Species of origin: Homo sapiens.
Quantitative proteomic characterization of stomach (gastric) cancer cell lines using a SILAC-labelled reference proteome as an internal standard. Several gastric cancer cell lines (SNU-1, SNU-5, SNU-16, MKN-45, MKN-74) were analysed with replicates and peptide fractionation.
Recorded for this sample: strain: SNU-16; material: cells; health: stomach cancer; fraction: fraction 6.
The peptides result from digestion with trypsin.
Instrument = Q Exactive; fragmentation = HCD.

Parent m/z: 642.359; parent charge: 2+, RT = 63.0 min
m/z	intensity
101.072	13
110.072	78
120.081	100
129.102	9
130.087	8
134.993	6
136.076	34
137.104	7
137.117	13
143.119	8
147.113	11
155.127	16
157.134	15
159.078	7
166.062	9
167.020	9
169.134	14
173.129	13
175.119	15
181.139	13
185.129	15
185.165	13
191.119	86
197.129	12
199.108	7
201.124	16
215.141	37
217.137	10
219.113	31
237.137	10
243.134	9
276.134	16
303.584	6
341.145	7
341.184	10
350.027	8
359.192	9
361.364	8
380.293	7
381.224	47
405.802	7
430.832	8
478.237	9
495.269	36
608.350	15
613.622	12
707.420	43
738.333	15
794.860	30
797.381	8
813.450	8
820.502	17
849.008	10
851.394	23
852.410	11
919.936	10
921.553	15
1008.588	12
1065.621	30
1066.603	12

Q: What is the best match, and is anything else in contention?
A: AFGSTIVINPEK(+8) [99%]

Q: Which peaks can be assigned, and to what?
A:
ion	m/z
y1	155.127
y3	381.224
y4	495.269
y5	608.350
y6	707.420
y7	820.502
y8	921.553
y9	1008.588
y10	1065.621
b2	219.113
b3	276.134
y1-H2O	137.117
y4-NH3	478.237
a2	191.119
internal TI-H2O	197.129
internal TI	215.141
internal NPE	341.145
internal GSTI	359.192
F immonium	120.081

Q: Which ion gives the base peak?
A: That's F immonium at m/z 120.081, in other words the immonium ion of phenylalanine.